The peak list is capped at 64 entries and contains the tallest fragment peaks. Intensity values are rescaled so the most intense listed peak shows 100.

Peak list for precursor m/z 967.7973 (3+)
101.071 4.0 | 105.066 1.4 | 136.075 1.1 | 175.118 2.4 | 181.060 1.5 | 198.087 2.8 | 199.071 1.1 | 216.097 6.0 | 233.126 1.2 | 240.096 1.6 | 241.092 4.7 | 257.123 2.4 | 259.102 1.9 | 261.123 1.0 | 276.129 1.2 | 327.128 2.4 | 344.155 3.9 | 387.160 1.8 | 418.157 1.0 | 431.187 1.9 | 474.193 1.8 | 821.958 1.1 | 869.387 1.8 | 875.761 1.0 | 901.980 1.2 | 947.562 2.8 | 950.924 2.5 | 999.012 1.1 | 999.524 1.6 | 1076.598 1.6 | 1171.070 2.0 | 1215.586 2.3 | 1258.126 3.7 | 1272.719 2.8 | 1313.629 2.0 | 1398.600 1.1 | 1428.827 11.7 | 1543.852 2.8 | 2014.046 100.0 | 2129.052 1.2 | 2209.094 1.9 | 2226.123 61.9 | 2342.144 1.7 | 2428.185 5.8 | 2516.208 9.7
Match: [Carbamyl]-SQQSSDPDPNC[Carbamidomethyl]VDRPVEGYLAVAVVR - 55%
Measured neutral mass: 2900.370 Da
Annotated peaks: Imm-Q (101.071), Imm-Y (136.075), y1 (175.118), internal QS-H2O (198.087), internal QS (216.097), b2-H2O (241.092), internal QQ (257.123), b2 (259.102), internal DPN (327.128), internal QQS (344.155), b3 (387.160), internal QSSD (418.157), internal QQSS (431.187), b4 (474.193), y15++ (821.958), y16++ (901.980), y9 (947.562), y18-NH3++ (999.012), y10 (1076.598), y21++ (1171.070), y12 (1272.719), y24-NH3++ (1313.629), y13 (1428.827), y14 (1543.852), y18 (2014.046), y19 (2129.052), y20-NH3 (2209.094), y20 (2226.123), y22 (2428.185)

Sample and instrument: Sample origin: Homo sapiens. Digestion was done with trypsin. MS instrument: Q Exactive. The software merged each recognised isotope cluster into one peak at charge 1.